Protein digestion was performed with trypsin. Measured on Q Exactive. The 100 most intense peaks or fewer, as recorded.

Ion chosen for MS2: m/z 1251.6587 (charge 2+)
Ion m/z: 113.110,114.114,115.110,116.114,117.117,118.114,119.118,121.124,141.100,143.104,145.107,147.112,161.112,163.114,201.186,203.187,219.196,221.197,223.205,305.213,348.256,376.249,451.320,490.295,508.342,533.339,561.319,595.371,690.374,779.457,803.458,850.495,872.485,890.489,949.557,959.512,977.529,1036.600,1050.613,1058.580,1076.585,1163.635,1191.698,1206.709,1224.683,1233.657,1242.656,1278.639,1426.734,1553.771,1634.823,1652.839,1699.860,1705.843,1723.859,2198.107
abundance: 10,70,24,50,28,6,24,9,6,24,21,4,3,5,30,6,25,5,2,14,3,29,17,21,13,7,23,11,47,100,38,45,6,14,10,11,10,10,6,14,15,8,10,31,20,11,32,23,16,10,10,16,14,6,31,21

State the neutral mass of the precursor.
A neutral mass of 2501.303 Da follows from (m/z − 1.00728) × 2.

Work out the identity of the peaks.
y1 +K(itraq8) (451.320), y2 +G (508.342), y3 +S (595.371), y5 +PS (779.457), y6 +A (850.495), y7 +V (949.557), y8 +S (1036.600), y10 +ST (1224.683), y12 +SD (1426.734), y15 +SSV (1699.860), b1 +(itraq8)-A (376.249), b2 +N (490.295), b3 +A (561.319), b4 +E (690.374), b5 +I (803.458), b6 +S (890.489), b7 +S (977.529), b8 +V (1076.585), b9 +S (1163.635), b10 +D (1278.639), b13 +STS (1553.771), b14 +V (1652.839), b15 +A (1723.859), b6-18 (872.485), b7-18 (959.512), b8-18 (1058.580), b14-18 (1634.823), b15-18 (1705.843), a1 (348.256), a3 (533.339), precursor-18^2 (1242.656), whole tag (305.213), tag reporter (113.110), tag reporter (114.114), tag reporter (115.110), tag reporter (116.114), tag reporter (117.117), tag reporter (118.114), tag reporter (119.118)

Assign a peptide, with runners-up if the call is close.
(itraq8)-ANAEISSVSDSTSVAPSSGK(itraq8)
Match confidence: secure
Not ruled out: n/a

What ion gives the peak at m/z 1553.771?
m/z 1553.771: b13, the first 13 residues (ANAEISSVSDSTS), charge 1+.

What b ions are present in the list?
b1, b2, b3, b4, b5, b6, b7, b8, b9, b10, b13, b14 and b15.